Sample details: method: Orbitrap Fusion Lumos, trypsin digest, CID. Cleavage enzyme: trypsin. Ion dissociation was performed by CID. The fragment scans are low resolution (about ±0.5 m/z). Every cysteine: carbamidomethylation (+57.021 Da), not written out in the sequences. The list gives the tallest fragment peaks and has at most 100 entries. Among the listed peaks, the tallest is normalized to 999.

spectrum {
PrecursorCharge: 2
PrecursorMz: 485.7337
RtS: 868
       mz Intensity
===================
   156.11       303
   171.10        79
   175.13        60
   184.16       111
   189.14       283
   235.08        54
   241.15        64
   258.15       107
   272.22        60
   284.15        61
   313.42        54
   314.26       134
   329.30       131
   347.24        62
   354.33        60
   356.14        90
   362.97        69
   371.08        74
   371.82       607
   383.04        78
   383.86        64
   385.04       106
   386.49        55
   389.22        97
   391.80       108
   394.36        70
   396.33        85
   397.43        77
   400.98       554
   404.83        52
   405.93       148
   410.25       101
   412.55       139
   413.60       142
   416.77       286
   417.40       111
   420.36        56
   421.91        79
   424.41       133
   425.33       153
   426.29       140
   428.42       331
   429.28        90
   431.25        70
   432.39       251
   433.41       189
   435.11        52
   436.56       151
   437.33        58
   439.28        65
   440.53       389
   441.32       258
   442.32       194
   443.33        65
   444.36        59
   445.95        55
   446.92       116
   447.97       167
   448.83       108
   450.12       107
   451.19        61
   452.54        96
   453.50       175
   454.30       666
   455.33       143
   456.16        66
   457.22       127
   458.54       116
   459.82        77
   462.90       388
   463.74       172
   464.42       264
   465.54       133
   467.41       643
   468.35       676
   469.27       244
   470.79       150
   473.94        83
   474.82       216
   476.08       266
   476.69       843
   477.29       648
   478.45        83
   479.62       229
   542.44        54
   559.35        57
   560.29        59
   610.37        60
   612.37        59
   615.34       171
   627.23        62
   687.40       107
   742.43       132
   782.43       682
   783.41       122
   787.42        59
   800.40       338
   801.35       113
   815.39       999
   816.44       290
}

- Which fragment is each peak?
  y1 156.11; y5²⁺ 314.26; y3 356.14; y6²⁺ 371.82; precursor-H2O²⁺ 476.69; y5-NH3 610.37; b5 615.34; y5 627.23; y6 742.43; a7 787.42; b7 815.39; b7 isotope 816.44

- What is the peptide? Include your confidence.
  VEDRDSLH (98%)

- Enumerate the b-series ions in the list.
  b5 and b7.

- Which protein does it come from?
  FRAS1-related extracellular matrix protein 2 (FREM2, Q5SZK8), residues 1686 to 1693.

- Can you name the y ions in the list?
  y1, y3, y5 and y6.

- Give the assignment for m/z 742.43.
  The m/z 742.43 peak is y6, meaning the last 6 residues (DRDSLH), charge 1+.